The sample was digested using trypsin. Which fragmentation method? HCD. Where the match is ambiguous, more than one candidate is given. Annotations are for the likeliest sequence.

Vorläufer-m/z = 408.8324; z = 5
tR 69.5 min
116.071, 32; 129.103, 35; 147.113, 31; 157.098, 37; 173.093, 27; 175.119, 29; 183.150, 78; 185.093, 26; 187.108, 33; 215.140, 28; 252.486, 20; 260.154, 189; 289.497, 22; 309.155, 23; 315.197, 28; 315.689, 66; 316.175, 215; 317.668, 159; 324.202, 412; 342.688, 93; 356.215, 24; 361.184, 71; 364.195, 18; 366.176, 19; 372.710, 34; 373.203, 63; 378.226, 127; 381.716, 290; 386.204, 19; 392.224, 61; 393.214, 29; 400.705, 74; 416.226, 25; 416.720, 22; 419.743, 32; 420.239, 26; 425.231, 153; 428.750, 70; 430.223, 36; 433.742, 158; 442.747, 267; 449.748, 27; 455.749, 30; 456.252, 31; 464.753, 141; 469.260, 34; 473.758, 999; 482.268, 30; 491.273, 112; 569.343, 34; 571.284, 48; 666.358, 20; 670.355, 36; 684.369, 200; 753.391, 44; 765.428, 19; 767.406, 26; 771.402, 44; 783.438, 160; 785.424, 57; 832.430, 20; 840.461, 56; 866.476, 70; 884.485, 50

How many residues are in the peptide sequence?
Its length is 18 residues.

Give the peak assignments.
147.113 y1 +K | 324.202 y5^2 | 381.716 y6^2 +D | 425.231 y7^2 +S | 473.758 y8^2 +P | 316.175 y8^3 | 569.343 b5 | 684.369 b6 +D | 342.688 b6^2 | 783.438 b7 +V | 392.224 b7^2 | 884.485 b8 +T | 442.747 b8^2 | 491.273 b9^2 +P | 129.103 y1-18 | 315.197 y5-18^2 | 315.689 y5-17^2 | 372.710 y6-18^2 | 373.203 y6-17^2 | 832.430 y7-17 | 416.226 y7-18^2 | 416.720 y7-17^2 | 464.753 y8-18^2 | 666.358 b6-18 | 765.428 b7-18 | 866.476 b8-18 | 433.742 b8-18^2 | 482.268 b9-18^2 | 157.098 int. PS-28 | 185.093 int. PS

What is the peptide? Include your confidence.
IGRIEDVTPIPSDSTRRK - 0.99

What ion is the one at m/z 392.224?
It is b7^2 at m/z 392.224: the first 7 residues (IGRIEDV), charge 2+.

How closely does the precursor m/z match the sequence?
Calculated m/z 408.8297 implies an error of +6.5 ppm.

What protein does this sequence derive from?
Small ribosomal subunit protein uS11 (RPS14, P62263), residues 126 to 143.

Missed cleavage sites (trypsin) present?
3: after R3, R16 and R17.